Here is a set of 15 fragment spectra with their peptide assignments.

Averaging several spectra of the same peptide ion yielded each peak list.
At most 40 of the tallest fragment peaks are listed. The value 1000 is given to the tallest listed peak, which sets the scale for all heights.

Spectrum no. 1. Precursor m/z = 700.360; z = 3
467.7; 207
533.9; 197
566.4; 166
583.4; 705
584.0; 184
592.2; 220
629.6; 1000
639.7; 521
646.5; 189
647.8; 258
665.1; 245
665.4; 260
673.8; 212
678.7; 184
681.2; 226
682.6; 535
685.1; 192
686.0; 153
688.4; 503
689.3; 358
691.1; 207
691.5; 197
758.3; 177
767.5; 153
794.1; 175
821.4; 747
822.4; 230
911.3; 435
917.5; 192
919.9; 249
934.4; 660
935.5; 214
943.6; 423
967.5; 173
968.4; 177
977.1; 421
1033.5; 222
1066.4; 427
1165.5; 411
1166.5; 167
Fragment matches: 592.2 (y6+); 821.4 (y8+ +ND); 934.4 (y9+ +I); 467.7 (y9++); 1033.5 (y10+ +V); 681.2 (y13++ +TQV); 767.5 (y15++ +TA); 919.9 (y18++ +AYA); 967.5 (b9+); 1066.4 (b10+ +V); 533.9 (b10++); 1165.5 (b11+ +V); 583.4 (b11++); 639.7 (b12++ +I); 977.1 (b19++); 822.4 (y8+ isotope); 935.5 (y9+ isotope); 1166.5 (b11+ isotope)
Candidates:
1) LFAYATATQVVINDTESGAK, fairly confident

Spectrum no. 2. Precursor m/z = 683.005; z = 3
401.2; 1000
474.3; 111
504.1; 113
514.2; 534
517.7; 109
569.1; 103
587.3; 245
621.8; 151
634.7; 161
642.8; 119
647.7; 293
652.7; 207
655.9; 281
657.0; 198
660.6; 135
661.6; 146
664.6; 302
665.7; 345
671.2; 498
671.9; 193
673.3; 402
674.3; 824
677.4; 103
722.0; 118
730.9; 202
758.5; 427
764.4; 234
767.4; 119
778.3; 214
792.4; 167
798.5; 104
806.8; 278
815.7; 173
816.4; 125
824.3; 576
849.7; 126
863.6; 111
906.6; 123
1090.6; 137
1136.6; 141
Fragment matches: 401.2 (y3+ +PER); 514.2 (y4+ +I); 677.4 (y5+ +Y); 764.4 (y6+ +S); 673.3 (y11++); 730.9 (y12++ +D); 816.4 (y14++ +GL); 474.3 (b5+); 587.3 (b6+ +L); 1136.6 (b11+); 569.1 (b11++); 642.8 (b12++ +F); 767.4 (b14++ +SY); 824.3 (b15++ +I); 722.0 (y12-H2O++); 758.5 (b14-H2O++); 674.3 (a7+); 863.6 (b16-H2O++ or y15-H2O++)
Candidates:
1) SSEIGLDGTYLFSYIPER, confident

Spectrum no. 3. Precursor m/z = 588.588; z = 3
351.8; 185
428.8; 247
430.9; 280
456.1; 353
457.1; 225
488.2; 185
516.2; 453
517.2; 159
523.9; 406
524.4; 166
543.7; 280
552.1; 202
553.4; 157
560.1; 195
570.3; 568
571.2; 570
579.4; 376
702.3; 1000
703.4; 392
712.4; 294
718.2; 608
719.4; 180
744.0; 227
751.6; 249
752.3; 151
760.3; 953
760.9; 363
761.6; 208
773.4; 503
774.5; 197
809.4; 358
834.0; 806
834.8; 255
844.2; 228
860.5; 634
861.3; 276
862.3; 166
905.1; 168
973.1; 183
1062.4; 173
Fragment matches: 516.2 (y4+); 702.3 (y5+ +W); 351.8 (y5++); 773.4 (y6+ +A); 860.5 (y7+ +S); 430.9 (y7++); 523.9 (y8++ +W); 760.3 (y12++); 834.0 (y13++ +F); 488.2 (b4+); 718.2 (b6+ +DD); 1062.4 (b9+ +WSA); 744.0 (b12++ +WTH); 809.4 (b13++ +M); 517.2 (y4+ isotope); 703.4 (y5+ isotope); 774.5 (y6+ isotope)
Candidates:
1) PFDQDDWSAWTHMK, confident

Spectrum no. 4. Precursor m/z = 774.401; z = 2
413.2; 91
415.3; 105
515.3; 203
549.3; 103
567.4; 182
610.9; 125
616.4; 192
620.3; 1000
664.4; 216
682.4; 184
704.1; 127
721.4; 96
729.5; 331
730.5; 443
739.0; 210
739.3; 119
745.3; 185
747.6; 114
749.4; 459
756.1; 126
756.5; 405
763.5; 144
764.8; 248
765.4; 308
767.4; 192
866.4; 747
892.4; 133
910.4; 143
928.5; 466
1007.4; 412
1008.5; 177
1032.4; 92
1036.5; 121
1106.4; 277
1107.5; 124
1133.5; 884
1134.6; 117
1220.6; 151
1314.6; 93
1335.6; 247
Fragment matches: 620.3 (y6+); 767.4 (y7+ +F); 866.4 (y8+ +V); 1036.5 (y10+ +GI); 1133.5 (y11+ +P); 567.4 (y11++); 1220.6 (y12+ +S); 610.9 (y12++); 1335.6 (y13+ +D); 415.3 (b4+); 682.4 (b7+ +PGI); 928.5 (b9+ +VF); 1314.6 (b13+); 664.4 (b7-H2O+); 763.5 (b8-H2O+); 910.4 (b9-H2O+); 765.4 (p-H2O++); 1134.6 (y11+ isotope)
Candidates:
1) LVDSPGIVFPSSDSK, confident

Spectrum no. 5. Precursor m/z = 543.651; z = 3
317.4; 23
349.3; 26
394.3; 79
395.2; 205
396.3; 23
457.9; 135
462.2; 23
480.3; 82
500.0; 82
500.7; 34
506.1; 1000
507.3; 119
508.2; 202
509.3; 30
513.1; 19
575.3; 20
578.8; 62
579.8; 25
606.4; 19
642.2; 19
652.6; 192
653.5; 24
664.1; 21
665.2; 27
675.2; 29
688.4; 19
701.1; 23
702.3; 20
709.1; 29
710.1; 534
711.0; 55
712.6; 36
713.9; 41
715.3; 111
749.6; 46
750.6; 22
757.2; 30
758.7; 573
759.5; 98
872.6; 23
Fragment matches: 457.9 (y8++); 578.8 (y10++ +LE); 652.6 (y11++ +F); 710.1 (y12++ +D); 758.7 (y13++ +P); 506.1 (y13+++); 715.3 (b6+); 500.0 (b8++ or y13-H2O+++)
Candidates:
1) LPDFLEQRVLIASK, confident

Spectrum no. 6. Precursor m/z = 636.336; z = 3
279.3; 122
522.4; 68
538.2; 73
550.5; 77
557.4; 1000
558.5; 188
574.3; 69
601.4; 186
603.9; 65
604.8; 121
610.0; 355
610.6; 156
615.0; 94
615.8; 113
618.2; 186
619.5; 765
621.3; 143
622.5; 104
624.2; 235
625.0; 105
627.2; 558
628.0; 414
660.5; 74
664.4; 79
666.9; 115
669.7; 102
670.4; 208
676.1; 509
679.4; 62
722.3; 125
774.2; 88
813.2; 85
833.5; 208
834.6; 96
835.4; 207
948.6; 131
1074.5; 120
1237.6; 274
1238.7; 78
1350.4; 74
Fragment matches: 557.4 (y5+); 279.3 (y5++); 670.4 (y6+ +L); 833.5 (y7+ +Y); 660.5 (y12++); 1074.5 (b10+); 538.2 (b10++); 1237.6 (b11+ +Y); 619.5 (b11++); 676.1 (b12++ +L); 774.2 (b14++ +PV); 666.9 (b12-H2O++); 558.5 (y5+ isotope); 834.6 (y7+ isotope); 1238.7 (b11+ isotope)
Candidates:
1) M(+15.99)LITLGEDGQYLPVSVR, fairly confident

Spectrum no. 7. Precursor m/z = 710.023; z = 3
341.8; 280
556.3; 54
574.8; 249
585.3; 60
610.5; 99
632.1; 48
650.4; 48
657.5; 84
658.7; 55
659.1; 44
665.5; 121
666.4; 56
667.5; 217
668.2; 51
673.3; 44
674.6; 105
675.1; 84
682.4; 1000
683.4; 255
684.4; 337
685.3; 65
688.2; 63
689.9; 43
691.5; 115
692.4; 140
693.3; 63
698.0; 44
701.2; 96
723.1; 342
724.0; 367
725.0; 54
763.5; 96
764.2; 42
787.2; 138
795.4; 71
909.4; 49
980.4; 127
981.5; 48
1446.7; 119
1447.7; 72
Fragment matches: 585.3 (y6+); 682.4 (y7+ +P); 341.8 (y7++); 795.4 (y8+ +L); 574.8 (y12++); 610.5 (y13++ +A); 674.6 (y14++ +Q); 723.1 (y15++ +P); 787.2 (y16++ +Q); 556.3 (b5+); 684.4 (b6+ +Q); 909.4 (b8+ +PQ); 980.4 (b9+ +A); 667.5 (b13++); 1446.7 (b14+ +L); 724.0 (b14++); 763.5 (b15-H2O++); 683.4 (y7+ isotope); 685.3 (b6+ isotope); 981.5 (b9+ isotope); 1447.7 (b14+ isotope)
Candidates:
1) NEPSQQPQAPQGALPPGAANR, fairly confident

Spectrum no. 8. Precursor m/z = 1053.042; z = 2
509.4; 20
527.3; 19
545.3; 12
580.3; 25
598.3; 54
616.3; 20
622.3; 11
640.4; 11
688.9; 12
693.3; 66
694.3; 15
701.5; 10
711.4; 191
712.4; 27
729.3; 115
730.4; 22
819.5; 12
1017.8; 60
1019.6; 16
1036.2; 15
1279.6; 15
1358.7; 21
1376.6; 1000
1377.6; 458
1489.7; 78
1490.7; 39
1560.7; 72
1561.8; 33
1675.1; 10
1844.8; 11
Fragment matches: 1376.6 (y12+); 1489.7 (y13+ +L); 1560.7 (y14+ +A); 545.3 (b6+); 616.3 (b7+ +A); 729.3 (b8+ +L); 1358.7 (y12-H2O+); 598.3 (b7-H2O+); 711.4 (b8-H2O+); 712.4 (b8-H2O+ isotope); 730.4 (b8+ isotope); 1377.6 (y12+ isotope); 1490.7 (y13+ isotope); 1561.8 (y14+ isotope)
Candidates:
1) SGDATIALPPYSLSEDILSR, fairly confident

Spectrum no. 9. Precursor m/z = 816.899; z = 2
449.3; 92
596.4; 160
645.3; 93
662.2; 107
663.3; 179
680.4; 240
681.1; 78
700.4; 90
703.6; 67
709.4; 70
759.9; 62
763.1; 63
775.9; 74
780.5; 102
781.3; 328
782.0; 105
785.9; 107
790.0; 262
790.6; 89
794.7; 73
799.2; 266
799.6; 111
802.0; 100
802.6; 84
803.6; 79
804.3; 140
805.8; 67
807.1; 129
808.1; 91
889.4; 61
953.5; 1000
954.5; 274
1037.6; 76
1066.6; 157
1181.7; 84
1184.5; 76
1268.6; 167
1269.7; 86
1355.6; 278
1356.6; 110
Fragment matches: 449.3 (y4+); 596.4 (y5+ +F); 709.4 (y6+ +L); 953.5 (y8+ +PF); 1066.6 (y9+ +L); 1181.7 (y10+ +D); 1268.6 (y11+ +S); 1355.6 (y12+ +S); 759.9 (y13++ +Y); 680.4 (b6+); 1037.6 (b9+ +PFL); 1184.5 (b10+ +F); 662.2 (b6-H2O+); 663.3 (b6-NH3+); 954.5 (y8+ isotope); 1269.7 (y11+ isotope); 1356.6 (y12+ isotope)
Candidates:
1) NYSSDLPFLFNTSK, confident

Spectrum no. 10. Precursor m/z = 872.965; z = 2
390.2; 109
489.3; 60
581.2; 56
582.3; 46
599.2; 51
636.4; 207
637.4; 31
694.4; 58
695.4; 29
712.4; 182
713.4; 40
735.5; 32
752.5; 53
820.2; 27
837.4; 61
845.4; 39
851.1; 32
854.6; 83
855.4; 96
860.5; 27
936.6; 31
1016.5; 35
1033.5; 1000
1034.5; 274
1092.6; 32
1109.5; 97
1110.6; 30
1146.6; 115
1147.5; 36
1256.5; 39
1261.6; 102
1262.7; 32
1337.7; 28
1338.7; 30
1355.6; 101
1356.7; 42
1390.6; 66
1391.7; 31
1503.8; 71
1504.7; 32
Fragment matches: 390.2 (y3+ +TNR); 489.3 (y4+ +V); 636.4 (y5+ +F); 735.5 (y6+ +V); 936.6 (y8+ +SN); 1033.5 (y9+ +P); 1146.6 (y10+ +L); 1261.6 (y11+ +D); 1390.6 (y12+ +E); 1503.8 (y13+ +I); 752.5 (y13++); 599.2 (b5+); 712.4 (b6+ +L); 1109.5 (b10+); 1256.5 (b11+ +F); 1355.6 (b12+ +V); 1016.5 (y9-NH3+); 581.2 (b5-H2O+); 694.4 (b6-H2O+); 1092.6 (b10-NH3+); 1337.7 (b12-H2O+); 1338.7 (b12-NH3+); 637.4 (y5+ isotope); 713.4 (b6+ isotope); 1034.5 (y9+ isotope); 1110.6 (b10+ isotope); 1147.5 (y10+ isotope); 1262.7 (y11+ isotope); 1356.7 (b12+ isotope); 1391.7 (y12+ isotope); 1504.7 (y13+ isotope)
Candidates:
1) LQIEDLPSNVFVTNR, confident

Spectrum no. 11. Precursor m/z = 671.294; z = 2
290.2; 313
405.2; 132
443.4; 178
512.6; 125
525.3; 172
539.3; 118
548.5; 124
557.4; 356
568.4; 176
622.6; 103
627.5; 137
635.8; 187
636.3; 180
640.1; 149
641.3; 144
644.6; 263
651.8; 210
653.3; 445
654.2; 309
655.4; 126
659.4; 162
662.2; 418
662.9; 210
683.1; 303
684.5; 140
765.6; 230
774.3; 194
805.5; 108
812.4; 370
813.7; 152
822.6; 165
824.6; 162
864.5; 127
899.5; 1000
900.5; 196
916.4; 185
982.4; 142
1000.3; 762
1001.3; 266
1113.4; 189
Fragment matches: 290.2 (y2+ +DR); 405.2 (y3+ +D); 568.4 (y4+ +Y); 683.1 (y5+ +D); 812.4 (y6+ +E); 899.5 (y7+ +S); 1000.3 (y8+ +T); 1113.4 (y9+ +I); 557.4 (y9++); 443.4 (b4+); 659.4 (b6+ +SE); 774.3 (b7+ +D); 982.4 (y8-H2O+); 662.2 (p-H2O++); 900.5 (y7+ isotope); 1001.3 (y8+ isotope)
Candidates:
1) LDITSEDYDDR, confident

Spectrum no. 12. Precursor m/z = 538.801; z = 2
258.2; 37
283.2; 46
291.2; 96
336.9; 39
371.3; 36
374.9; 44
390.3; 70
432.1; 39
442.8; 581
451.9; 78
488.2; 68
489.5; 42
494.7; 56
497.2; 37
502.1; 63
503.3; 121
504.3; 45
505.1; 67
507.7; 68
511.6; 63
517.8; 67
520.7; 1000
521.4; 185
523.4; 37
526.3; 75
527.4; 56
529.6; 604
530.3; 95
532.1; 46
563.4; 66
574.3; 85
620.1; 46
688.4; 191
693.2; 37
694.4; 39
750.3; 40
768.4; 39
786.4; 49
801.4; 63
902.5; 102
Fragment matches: 291.2 (y3+ +GSK); 390.3 (y4+ +V); 503.3 (y5+ +L); 688.4 (y7+ +NA); 801.4 (y8+ +I); 902.5 (y9+ +T); 451.9 (y9++); 786.4 (b8+); 442.8 (y9-H2O++); 258.2 (b3-H2O+); 371.3 (b4-H2O+); 768.4 (b8-H2O+); 574.3 (y6+ or b6+); 529.6 (p-H2O++); 504.3 (y5+ isotope)
Candidates:
1) SSTINALVGSK, confident

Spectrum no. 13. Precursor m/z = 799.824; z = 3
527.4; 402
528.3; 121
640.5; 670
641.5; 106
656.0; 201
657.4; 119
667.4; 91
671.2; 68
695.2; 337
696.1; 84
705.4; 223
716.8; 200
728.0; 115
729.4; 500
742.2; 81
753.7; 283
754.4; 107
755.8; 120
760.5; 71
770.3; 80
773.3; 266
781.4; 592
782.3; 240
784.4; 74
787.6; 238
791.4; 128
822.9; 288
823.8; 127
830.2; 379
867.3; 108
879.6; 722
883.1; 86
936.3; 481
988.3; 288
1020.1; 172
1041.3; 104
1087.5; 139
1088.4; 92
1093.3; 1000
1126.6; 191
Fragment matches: 527.4 (y5+); 640.5 (y6+ +L); 753.7 (y7+ +L); 656.0 (y12++); 705.4 (y13++ +V); 1093.3 (y20++); 1087.5 (b10+); 822.9 (b15++); 879.6 (b16++ +L); 936.3 (b17++ +L); 1041.3 (b19++ +PI); 1126.6 (b21++ +AV); 657.4 (b12-H2O++); 528.3 (y5+ isotope); 641.5 (y6+ isotope); 1088.4 (b10+ isotope)
Candidates:
1) LVPFSVFVVVPFAELLLPIAVK, fairly confident

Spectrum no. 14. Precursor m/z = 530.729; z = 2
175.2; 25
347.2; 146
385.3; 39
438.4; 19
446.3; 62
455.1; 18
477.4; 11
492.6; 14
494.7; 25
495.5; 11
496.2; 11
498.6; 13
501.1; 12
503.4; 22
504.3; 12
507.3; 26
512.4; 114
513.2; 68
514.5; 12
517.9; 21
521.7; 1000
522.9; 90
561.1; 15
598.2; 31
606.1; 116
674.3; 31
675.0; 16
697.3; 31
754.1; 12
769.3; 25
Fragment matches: 175.2 (y1+ +R); 347.2 (y3+ +GD); 446.3 (y4+ +V); 606.1 (y5+ +C(+57.02)); 769.3 (y6+ +Y); 385.3 (y6++); 598.2 (b4-NH3+); 697.3 (b5-NH3+); 521.7 (p-H2O++)
Candidates:
1) QYYC(+57.02)VGDR, confident

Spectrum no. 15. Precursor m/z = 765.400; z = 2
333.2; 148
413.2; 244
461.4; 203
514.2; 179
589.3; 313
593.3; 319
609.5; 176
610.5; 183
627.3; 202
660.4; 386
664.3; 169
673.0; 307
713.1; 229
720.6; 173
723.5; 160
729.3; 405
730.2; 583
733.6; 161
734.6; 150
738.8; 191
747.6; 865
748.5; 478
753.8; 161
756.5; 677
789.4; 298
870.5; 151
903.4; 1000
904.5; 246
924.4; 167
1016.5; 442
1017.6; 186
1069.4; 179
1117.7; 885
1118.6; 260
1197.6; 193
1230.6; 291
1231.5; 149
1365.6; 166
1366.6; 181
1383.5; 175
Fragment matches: 333.2 (y3+ +SVK); 461.4 (y4+ +Q); 589.3 (y5+ +Q); 660.4 (y6+ +A); 789.4 (y7+ +E); 903.4 (y8+ +N); 1016.5 (y9+ +L); 1117.7 (y10+ +T); 1230.6 (y11+ +L); 673.0 (y12++ +N); 413.2 (b4+); 514.2 (b5+ +T); 627.3 (b6+ +L); 870.5 (b8+ +NE); 1069.4 (b10+ +AQ); 1197.6 (b11+ +Q); 924.4 (b9-NH3+); 1365.6 (b13-H2O+); 1366.6 (b13-NH3+); 756.5 (p-H2O++); 904.5 (y8+ isotope); 1017.6 (y9+ isotope); 1118.6 (y10+ isotope); 1231.5 (y11+ isotope)
Candidates:
1) NANLTLNEAQQSVK, confident

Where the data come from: Sample organism: Schizosaccharomyces pombe. MS2 fragmentation method: CID. Fragment m/z values are accurate only to about 0.5.